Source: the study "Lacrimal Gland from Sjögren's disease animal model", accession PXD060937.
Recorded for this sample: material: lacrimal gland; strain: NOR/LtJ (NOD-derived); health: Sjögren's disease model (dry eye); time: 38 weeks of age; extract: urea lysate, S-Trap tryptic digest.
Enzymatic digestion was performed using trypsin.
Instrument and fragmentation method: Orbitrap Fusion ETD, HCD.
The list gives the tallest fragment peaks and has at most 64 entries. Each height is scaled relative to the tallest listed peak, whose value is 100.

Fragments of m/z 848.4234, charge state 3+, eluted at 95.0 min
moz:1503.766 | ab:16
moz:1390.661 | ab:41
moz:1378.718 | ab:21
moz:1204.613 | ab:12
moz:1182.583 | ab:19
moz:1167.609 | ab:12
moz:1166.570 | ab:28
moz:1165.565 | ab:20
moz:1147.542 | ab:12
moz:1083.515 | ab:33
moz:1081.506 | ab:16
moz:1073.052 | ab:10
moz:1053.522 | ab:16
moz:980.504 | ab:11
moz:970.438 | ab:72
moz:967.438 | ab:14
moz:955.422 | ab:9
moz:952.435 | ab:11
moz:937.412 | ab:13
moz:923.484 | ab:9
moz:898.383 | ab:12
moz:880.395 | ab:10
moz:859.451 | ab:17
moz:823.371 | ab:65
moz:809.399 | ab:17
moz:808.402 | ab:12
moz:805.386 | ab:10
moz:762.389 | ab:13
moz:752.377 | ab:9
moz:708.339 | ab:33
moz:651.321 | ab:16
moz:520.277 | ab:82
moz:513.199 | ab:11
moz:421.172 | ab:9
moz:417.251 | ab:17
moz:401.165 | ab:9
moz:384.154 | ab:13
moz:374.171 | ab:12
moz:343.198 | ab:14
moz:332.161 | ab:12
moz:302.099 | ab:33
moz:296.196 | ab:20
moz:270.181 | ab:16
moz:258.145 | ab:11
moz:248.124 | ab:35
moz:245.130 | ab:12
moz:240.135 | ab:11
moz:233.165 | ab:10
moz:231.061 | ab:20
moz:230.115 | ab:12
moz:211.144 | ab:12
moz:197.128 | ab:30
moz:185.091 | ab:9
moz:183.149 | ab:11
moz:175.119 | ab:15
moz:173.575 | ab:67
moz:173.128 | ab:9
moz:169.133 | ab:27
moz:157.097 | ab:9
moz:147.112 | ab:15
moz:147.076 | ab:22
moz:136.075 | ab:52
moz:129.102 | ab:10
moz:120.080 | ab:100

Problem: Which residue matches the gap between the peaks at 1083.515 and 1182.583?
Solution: The spacing comes out at 99.068. That corresponds to valine (V), residue mass 99.068.

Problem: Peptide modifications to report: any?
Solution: Yes, the peptide carries deamidation on N17.

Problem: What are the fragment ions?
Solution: 120.080 is Imm-F | 129.102 is y1-H2O | 136.075 is Imm-Y | 147.112 is y1 | 157.097 is int. GV | 169.133 is int. PV-CO | 183.149 is int. PL-CO | 197.128 is int. PV | 211.144 is int. PL | 230.115 is int. QT | 245.130 is int. PF | 258.145 is y2-H2O | 296.196 is int. PVV | 374.171 is int. PFE | 384.154 is b3 | 421.172 is int. YEQ | 513.199 is b4 | 520.277 is y4 | 651.321 is y5 | 708.339 is y6 | 823.371 is y7 | 880.395 is b8-H2O | 898.383 is b8 | 937.412 is b9-H2O | 952.435 is y8-H2O | 955.422 is b9 | 970.438 is y8 | 1083.515 is y9 | 1147.542 is b11-H2O | 1165.565 is b11 | 1166.570 is b11+i | 1182.583 is y10 | 1378.718 is y12

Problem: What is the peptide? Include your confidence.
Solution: GYYEQTGVGPLPVVLFN[Deamidated]GMPFEK
Confidence: 0.99
Could also be: -